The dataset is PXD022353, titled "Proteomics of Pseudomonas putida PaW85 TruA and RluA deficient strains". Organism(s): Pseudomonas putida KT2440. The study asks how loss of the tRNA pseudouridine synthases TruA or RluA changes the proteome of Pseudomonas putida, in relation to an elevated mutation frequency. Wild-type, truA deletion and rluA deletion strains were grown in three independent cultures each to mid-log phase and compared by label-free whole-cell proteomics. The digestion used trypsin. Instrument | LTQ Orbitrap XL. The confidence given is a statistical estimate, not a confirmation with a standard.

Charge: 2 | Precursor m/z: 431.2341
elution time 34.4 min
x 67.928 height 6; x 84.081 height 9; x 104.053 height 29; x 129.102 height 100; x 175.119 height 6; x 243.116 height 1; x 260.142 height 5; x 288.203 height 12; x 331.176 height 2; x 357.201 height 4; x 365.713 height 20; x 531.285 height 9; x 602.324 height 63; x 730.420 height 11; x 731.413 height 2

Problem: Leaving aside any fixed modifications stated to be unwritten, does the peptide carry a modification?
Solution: Negative.

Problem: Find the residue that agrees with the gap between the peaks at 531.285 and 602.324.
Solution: Measured gap 71.039 versus residue mass 71.037: a match to alanine (A).

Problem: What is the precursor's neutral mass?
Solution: 860.454 Da = 2 × (m/z − 1.00728).

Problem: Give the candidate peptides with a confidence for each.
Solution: MKANELR (confidence 0.99)

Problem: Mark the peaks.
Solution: imm(K-NH3) (84.081); imm(M) (104.053); y1 (175.119); b2-NH3 (243.116); b2 (260.142); y2 (288.203); b3 (331.176); y6-NH3++ (357.201); y6++ (365.713); y4 (531.285); y5 (602.324); y6 (730.420)

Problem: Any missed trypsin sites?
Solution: Missed after K2; count 1.

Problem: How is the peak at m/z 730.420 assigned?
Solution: What appears at m/z 730.420 is y6, namely the last 6 residues (KANELR), charge 1+.